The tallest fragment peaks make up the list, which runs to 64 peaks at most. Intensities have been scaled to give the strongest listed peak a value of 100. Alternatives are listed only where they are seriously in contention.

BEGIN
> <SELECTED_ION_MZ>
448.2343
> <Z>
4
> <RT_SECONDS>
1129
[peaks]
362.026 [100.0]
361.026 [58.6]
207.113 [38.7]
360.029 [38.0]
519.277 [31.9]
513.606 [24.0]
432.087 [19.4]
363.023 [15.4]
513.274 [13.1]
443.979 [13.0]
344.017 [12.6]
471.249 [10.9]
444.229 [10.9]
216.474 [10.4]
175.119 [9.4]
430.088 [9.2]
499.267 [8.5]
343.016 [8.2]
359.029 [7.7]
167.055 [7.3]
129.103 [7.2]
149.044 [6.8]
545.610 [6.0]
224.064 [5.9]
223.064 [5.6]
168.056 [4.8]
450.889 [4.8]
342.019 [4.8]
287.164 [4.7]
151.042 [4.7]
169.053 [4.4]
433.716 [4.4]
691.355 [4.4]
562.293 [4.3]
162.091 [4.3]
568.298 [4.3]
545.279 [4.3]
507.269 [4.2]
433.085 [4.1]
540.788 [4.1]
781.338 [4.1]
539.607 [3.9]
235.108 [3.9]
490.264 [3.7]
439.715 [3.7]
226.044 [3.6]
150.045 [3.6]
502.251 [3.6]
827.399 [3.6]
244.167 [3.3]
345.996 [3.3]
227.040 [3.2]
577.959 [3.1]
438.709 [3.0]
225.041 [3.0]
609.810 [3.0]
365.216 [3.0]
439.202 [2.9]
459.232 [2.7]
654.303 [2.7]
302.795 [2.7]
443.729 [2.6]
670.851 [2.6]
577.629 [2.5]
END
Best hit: no peptide assigned

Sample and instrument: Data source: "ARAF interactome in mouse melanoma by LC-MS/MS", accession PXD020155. Biological source: Mus musculus. Sample conditions: strain: NRAS-mutated mouse melanoma cells; material: cultured melanoma cells; medium: HAM F-12 with 10% fetal bovine serum; extract: anti-ARAF immunoprecipitation, on-bead tryptic digest. Proteins were proteolysed with trypsin. Instrument used: Q Exactive HF-X. Fragmentation used: HCD.